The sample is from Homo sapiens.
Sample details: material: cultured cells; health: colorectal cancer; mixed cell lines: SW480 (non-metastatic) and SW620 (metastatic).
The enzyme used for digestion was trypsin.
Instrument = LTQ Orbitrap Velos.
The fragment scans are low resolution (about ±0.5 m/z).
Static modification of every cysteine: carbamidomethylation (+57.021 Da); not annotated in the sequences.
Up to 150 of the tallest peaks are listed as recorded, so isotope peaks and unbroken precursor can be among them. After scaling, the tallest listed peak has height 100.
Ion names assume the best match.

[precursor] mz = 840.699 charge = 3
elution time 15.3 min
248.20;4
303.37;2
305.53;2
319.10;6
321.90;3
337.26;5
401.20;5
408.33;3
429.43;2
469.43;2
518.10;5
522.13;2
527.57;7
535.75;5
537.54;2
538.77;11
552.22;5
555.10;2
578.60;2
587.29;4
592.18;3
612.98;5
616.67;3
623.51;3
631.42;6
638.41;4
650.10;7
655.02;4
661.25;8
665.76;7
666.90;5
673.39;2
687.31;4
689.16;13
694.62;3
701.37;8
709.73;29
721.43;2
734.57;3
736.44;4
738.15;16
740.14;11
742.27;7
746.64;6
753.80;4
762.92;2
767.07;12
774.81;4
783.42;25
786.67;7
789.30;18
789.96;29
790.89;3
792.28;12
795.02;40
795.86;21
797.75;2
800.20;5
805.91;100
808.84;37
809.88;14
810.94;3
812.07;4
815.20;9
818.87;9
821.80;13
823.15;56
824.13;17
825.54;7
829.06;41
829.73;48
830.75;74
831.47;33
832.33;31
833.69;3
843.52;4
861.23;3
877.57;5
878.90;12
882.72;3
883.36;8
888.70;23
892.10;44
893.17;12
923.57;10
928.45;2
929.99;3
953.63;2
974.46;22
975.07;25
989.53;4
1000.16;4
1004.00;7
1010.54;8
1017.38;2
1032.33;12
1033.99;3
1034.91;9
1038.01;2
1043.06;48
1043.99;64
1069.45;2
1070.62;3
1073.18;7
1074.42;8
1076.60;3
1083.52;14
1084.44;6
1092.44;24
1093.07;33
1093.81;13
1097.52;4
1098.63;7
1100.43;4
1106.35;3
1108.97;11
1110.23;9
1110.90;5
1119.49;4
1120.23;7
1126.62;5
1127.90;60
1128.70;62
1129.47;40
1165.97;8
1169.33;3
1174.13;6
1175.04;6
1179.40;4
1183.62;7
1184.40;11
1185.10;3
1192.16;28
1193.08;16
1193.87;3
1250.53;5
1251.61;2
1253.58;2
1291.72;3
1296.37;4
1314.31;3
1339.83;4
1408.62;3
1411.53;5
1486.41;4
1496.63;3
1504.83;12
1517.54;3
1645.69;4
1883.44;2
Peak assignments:
  319.10 b(3)-H2O
  337.26 b(3)
  738.15 y(6)
  795.02 y(20)^3
  821.80 y(13)-H2O^2
  830.75 y(13)^2
  888.70 y(14)^2
  892.10 b(15)^2
  974.46 y(16)^2
  1043.06 y(17)^2
  1083.52 y(18)-H2O^2
  1092.44 y(18)^2 or y(9)-H2O
  1110.23 y(9)
  1127.90 y(19)^2
  1192.16 y(20)^2
  1250.53 b(11)
  1251.61 b(11) M+1
  1504.83 y(12)
Candidate sequences:
#1 HQAVHTADRPHCCPDCGQAFR, very high
Molecular formula: C102H154N38O32S3; Backbone bonds with an ion: 11 of 20; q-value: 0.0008; Protein match: Zinc finger protein 316 (ZNF316, A6NFI3); Residues: 475-495; Species: Homo sapiens; Measured neutral mass: 2519.075 Da; Order not fixed by the main ion series: T6-A7, P10-H11, C13-D15, C16-R21